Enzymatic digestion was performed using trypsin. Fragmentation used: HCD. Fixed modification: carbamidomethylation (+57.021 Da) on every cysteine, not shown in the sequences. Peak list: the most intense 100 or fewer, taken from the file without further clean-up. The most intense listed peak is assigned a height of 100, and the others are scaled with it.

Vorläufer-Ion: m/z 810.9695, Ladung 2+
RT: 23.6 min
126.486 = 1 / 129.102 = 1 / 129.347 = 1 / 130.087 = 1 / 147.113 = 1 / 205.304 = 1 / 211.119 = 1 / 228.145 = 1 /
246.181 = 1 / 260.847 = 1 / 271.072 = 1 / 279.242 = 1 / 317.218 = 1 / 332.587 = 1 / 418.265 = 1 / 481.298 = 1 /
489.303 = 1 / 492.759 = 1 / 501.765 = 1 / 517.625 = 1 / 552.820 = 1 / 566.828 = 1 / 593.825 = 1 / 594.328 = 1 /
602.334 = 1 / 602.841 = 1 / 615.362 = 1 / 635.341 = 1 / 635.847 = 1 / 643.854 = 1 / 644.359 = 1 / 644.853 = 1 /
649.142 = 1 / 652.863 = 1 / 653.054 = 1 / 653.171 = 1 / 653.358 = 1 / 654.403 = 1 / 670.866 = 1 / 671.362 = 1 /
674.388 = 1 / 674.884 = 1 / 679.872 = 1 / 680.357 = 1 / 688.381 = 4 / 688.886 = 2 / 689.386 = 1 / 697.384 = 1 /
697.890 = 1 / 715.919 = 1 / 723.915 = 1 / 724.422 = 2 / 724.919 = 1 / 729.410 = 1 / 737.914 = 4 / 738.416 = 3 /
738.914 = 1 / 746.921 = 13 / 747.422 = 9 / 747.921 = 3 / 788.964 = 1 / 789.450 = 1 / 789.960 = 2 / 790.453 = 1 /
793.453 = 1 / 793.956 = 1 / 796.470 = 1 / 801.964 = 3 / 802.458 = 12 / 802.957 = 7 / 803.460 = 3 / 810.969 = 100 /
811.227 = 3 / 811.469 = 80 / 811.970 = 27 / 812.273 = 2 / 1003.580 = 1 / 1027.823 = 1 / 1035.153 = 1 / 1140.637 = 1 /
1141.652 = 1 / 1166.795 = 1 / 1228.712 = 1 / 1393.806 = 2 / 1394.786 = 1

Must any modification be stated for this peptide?
No, none.

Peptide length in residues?
Residue count: 15.

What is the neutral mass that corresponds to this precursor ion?
Evaluating 2 × (m/z − 1.00728) gives 1619.924 Da.

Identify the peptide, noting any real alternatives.
ARPRHSLNSLATAVK, 0.99

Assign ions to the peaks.
y1-H2O 129.102
y1-NH3 130.087
y1 147.113
b2-NH3 211.119
b2 228.145
y2 246.181
y3 317.218
y4 418.265
b4 481.298
y5 489.303
b9-NH3²⁺ 501.765
b10²⁺ 566.828
b11-NH3²⁺ 593.825
b11-NH3²⁺ iso1 594.328
b11²⁺ 602.334
b12-H2O²⁺ 643.854
b12²⁺ 652.863
b13-NH3²⁺ 679.872
b13²⁺ 688.381
b13²⁺ iso1 688.886
b13²⁺ iso2 689.386
b14-NH3²⁺ 729.410
b14²⁺ 737.914
b14²⁺ iso1 738.416
b14²⁺ iso2 738.914
p-H2O²⁺ 801.964
p-NH3²⁺ 802.458
p-NH3²⁺ iso1 802.957
p-NH3²⁺ iso2 803.460
p²⁺ 810.969
p²⁺ iso1 811.469
p²⁺ iso2 811.970
y10 1003.580
y11 1140.637
y13 1393.806

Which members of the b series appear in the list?
b2, b4, b10, b11, b12, b13 and b14.

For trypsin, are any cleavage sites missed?
1 in total, after R4.

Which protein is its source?
Lysine-specific demethylase 5B (KDM5B, Q9UGL1), residues 981 to 995.